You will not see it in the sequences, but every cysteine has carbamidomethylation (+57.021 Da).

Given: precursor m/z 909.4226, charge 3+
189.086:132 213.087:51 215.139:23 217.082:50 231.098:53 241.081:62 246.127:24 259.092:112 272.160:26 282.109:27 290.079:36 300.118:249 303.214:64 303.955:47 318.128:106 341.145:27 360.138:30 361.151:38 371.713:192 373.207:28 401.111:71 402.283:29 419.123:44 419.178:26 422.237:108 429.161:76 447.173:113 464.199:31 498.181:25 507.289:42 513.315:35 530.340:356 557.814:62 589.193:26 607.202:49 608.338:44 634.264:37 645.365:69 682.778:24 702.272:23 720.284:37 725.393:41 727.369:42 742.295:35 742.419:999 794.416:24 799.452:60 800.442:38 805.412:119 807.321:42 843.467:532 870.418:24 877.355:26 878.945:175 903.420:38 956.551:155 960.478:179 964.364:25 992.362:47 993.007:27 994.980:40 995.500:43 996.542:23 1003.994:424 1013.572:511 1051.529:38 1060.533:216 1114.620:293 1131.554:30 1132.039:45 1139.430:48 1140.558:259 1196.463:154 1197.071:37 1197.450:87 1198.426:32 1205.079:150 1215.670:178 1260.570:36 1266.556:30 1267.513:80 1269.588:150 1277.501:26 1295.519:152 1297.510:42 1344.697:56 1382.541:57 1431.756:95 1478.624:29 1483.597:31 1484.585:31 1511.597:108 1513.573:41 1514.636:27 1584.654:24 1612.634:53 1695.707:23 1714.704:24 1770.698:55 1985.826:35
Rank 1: no reliable match

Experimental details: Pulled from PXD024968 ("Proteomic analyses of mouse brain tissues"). The sample is from Mus musculus. enzyme=trypsin. Spectra were acquired by HCD fragmentation; the instrument was Q Exactive HF.